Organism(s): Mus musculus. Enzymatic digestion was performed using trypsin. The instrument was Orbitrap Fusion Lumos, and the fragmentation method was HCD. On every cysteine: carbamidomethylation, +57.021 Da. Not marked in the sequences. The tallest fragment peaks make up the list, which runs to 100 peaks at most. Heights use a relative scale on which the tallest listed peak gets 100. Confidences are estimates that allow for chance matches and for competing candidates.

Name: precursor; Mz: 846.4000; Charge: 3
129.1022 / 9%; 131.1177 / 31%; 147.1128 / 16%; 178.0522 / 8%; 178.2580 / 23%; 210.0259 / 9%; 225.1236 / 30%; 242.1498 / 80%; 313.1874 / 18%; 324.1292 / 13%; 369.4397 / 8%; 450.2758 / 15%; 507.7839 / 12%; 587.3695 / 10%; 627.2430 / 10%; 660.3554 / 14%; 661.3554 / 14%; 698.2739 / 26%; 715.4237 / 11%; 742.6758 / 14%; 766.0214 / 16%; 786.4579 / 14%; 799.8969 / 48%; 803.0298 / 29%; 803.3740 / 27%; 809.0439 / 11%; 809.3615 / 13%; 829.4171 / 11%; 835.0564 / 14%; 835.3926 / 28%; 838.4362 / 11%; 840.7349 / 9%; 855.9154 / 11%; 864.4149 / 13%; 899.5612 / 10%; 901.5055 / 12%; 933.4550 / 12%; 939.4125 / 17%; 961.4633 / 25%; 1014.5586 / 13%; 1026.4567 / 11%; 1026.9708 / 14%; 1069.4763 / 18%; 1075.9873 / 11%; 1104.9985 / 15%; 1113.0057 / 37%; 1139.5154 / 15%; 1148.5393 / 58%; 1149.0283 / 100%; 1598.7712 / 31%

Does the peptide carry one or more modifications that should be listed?
No, nothing to report.

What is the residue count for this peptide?
23 amino acid residues.

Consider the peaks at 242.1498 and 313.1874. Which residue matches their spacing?
The gap is 71.0376, which matches alanine (A), residue mass 71.0371.

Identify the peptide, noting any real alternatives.
LQASSEGHEPQEDDDLAQRGQVK (99%)

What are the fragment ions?
147.1128 = y1 +K, 587.3695 = y5, 715.4237 = y6 +Q, 786.4579 = y7 +A, 450.2758 = y8^2 +L, 1014.5586 = y9 +D, 507.7839 = y9^2, 1598.7712 = y14, 799.8969 = y14^2, 864.4149 = y15^2 +E, 961.4633 = y17^2 +GH, 1069.4763 = y19^2 +SE, 1113.0057 = y20^2 +S, 1148.5393 = y21^2 +A, 766.0214 = y21^3, 242.1498 = b2 +LQ, 313.1874 = b3 +A, 939.4125 = b9, 129.1022 = y1-18, 855.9154 = y15-17^2, 1139.5154 = y21-18^2, 225.1236 = b2-17, 840.7349 = p-17^3, 324.1292 = internal EGH